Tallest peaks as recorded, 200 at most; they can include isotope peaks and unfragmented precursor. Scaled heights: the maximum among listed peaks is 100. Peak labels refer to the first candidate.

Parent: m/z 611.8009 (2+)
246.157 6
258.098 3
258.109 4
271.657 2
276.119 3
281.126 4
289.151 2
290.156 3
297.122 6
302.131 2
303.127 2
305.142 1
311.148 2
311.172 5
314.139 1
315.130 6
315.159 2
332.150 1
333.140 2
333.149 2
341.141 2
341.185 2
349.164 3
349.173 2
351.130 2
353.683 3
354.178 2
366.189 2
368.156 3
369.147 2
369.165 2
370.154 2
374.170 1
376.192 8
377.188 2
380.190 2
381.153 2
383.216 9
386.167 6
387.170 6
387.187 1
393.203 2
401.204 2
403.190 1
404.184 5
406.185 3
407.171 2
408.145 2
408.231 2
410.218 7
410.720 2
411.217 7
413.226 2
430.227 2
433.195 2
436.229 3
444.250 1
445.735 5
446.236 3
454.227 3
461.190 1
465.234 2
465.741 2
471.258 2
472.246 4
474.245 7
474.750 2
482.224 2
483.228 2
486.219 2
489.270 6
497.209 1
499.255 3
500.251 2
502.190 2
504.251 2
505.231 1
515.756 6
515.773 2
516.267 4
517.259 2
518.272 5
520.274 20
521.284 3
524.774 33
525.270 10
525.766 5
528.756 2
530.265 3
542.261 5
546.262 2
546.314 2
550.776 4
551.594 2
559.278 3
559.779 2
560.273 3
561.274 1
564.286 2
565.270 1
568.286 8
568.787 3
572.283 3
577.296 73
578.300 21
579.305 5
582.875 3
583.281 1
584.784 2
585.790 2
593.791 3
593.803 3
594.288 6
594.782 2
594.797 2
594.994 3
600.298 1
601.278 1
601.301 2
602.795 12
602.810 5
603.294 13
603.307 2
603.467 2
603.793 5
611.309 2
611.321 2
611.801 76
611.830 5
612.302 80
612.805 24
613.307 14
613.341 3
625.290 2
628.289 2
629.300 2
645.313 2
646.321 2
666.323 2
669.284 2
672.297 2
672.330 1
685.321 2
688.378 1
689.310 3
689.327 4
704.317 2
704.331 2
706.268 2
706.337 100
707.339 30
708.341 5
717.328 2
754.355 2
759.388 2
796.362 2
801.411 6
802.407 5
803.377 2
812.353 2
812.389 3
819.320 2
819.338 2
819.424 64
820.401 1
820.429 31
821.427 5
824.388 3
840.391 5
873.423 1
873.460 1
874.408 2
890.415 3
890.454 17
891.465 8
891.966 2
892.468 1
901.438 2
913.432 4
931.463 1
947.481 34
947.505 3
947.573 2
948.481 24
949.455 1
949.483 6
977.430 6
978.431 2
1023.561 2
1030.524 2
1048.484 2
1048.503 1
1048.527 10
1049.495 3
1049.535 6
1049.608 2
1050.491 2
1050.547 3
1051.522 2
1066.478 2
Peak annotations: y(2) 246.157, b(3)-H2O 258.109, b(3) 276.119, b(4)-H2O 315.130, internal GHH 332.150, b(4) 333.140, y(3)-NH3 366.189, y(3) 383.216, b(5)-H2O 386.167, y(7)-H2O++ 401.204, b(5) 404.184, y(7)++ 410.218, y(7)++ iso1 410.720, y(8)++ 445.735, y(8)++ iso1 446.236, internal EGHH 461.190, y(9)-H2O++ 465.234, y(9)++ 474.245, y(9)++ iso1 474.750, a(6) 489.270, b(6)-H2O 499.255, y(10)-H2O++ 515.756, b(6) 517.259, y(4) 520.274, y(10)++ 524.774, y(11)-H2O++ 559.278, y(11)-H2O++ iso1 559.779, y(5)-NH3 560.273, y(5)-NH3 iso1 561.274, y(11)++ 568.286, y(11)++ iso1 568.787, y(5) 577.296, y(5) iso1 578.300, y(5) iso2 579.305, prec-H2O++ 602.795, prec-NH3++ 603.294, prec-NH3++ iso1 603.793, prec++ 611.801, prec++ iso1 612.302, prec++ iso2 612.805, prec++ iso3 613.307, b(7)-H2O 628.289, b(8)-H2O 685.321, y(6)-NH3 689.310, y(6) 706.337, y(6) iso1 707.339, y(6) iso2 708.341, y(7)-H2O 801.411, a(9) 812.389, y(7) 819.424, y(7) iso1 820.429, y(7) iso2 821.427, b(9) 840.391, y(8)-NH3 873.423, y(8) 890.454, y(8) iso1 891.465, y(8) iso2 892.468, y(9) 947.481, y(9) iso1 948.481, a(10) 949.455, y(9) iso2 949.483, b(10) 977.430, b(10) iso1 978.431, y(10)-H2O 1030.524, b(11) 1048.484, y(10) 1048.527, b(11) iso1 1049.495, y(10) iso1 1049.535, b(11) iso2 1050.491, y(10) iso2 1050.547
Possible identities:
1. SSTGALEGHHAR (99%)
Calculated monoisotopic mass: 1221.5850 Da; Precursor mass error: +1.8 ppm; Intensity explained: 73%; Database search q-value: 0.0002; Neutral mass: 1221.587 Da; Termini: one end was not made by the enzyme; Order not fixed by the main ion series: none

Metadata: The sample comes from Adineta vaga. Conditions of this sample: material: whole animal soluble protein extract. Digestion was done with trypsin. These spectra were measured on timsTOF Pro.